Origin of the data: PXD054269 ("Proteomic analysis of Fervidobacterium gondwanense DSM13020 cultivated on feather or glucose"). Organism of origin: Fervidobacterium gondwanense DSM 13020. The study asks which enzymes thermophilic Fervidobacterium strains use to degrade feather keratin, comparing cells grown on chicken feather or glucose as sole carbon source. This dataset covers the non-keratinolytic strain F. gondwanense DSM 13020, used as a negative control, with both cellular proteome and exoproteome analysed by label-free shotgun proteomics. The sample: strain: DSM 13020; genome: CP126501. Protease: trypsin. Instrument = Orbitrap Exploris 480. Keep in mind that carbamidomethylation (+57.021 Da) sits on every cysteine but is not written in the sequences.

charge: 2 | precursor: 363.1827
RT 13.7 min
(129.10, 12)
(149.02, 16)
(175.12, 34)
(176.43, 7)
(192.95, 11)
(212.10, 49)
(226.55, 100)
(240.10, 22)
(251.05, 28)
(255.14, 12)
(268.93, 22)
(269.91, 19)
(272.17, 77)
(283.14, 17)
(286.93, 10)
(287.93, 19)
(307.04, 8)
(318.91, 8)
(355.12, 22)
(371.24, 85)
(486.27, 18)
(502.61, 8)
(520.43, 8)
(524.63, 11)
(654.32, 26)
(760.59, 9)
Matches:
#1 AN[-17.0265]ADVPR 0.70
Peak labels:
(129.10, 12) (n/a)
(149.02, 16) (n/a)
(175.12, 34) (y1)
(176.43, 7) (n/a)
(192.95, 11) (n/a)
(212.10, 49) (a3)
(226.55, 100) (n/a)
(240.10, 22) (b3)
(251.05, 28) (n/a)
(255.14, 12) (y2-NH3)
(268.93, 22) (n/a)
(269.91, 19) (n/a)
(272.17, 77) (y2)
(283.14, 17) (n/a)
(286.93, 10) (n/a)
(287.93, 19) (n/a)
(307.04, 8) (n/a)
(318.91, 8) (n/a)
(355.12, 22) (b4)
(371.24, 85) (y3)
(486.27, 18) (y4)
(502.61, 8) (n/a)
(520.43, 8) (n/a)
(524.63, 11) (n/a)
(654.32, 26) (y6)
(760.59, 9) (n/a)